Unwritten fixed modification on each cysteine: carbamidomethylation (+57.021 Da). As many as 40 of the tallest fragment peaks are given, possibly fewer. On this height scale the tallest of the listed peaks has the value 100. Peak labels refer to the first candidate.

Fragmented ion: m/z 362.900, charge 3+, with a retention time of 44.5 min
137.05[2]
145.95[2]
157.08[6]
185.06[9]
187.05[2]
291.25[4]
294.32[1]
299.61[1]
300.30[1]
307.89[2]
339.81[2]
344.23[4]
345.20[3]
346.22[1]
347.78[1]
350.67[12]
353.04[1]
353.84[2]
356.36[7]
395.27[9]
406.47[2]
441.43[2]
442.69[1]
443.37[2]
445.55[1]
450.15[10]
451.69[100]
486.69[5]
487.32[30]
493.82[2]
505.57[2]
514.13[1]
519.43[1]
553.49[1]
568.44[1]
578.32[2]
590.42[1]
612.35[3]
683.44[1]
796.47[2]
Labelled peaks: 291.25 y(2), 406.47 y(3), 395.27 y(7)(2+), 451.69 y(8)(2+), 487.32 y(9)(2+), 185.06 b(2), 796.47 b(8), 350.67 y(6)-H2O(2+), 157.08 a(2)
Hits:
  LAIAQAIDK(+8.01)K(+8.01): very strong
Modified residues: a heavy SILAC label on K9 and a heavy SILAC label on K10
Molecular formula: C36[13C]12H87N9[15N]4O14
Share of listed intensity explained: 71%
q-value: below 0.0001
Protein: Uncharacterized protein (NWMN_0860, A0A0H3K7T7)
Protein's organism: Staphylococcus aureus

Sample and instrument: The sample material stems from Staphylococcus aureus subsp. aureus str. Newman. Digestion protease: trypsin. Acquired with CID fragmentation. Fragment tolerance: 0.5 m/z.